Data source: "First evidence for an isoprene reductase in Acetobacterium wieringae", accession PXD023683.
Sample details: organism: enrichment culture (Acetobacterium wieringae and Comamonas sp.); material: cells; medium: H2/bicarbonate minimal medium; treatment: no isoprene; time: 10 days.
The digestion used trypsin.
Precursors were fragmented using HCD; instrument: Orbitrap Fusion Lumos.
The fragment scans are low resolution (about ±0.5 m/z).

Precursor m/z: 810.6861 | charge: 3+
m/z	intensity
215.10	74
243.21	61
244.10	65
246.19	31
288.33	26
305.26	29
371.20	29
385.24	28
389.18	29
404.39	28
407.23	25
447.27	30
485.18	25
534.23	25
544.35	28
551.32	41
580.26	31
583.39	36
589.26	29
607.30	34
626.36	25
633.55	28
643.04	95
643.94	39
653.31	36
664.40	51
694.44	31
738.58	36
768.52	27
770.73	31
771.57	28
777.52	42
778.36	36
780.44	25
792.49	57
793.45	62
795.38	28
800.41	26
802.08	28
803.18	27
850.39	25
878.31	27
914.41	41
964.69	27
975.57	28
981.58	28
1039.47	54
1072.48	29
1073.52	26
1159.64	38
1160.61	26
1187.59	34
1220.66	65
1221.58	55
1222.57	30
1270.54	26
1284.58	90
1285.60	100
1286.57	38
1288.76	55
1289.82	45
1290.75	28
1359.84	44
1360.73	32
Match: DQYGFTTVSFPDSANM(ox)YEDVK
Confidence: highly likely, 90%
Modified residues: oxidation on M16
Formula: C107H152N24O39S
Monoisotopic mass: 2429.0369 Da
Share of listed intensity explained: 24%
Cleavages seen: 9 of 20
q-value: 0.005
Measured neutral mass: 2429.036 Da
Order not shown by the fragments: D1-Q2, G4-F10, S13-A14, Y17-D19, V20-K21
Identified fragments:
244.10  b2
246.19  y2
389.18  b3-H2O
407.23  b3
447.27  b4-NH3
643.04  y11 2+
653.31  y5
795.38  b7-H2O
800.41  y6
914.41  y7
981.58  b9-H2O
1072.48  y9
1187.59  y10
1284.58  y11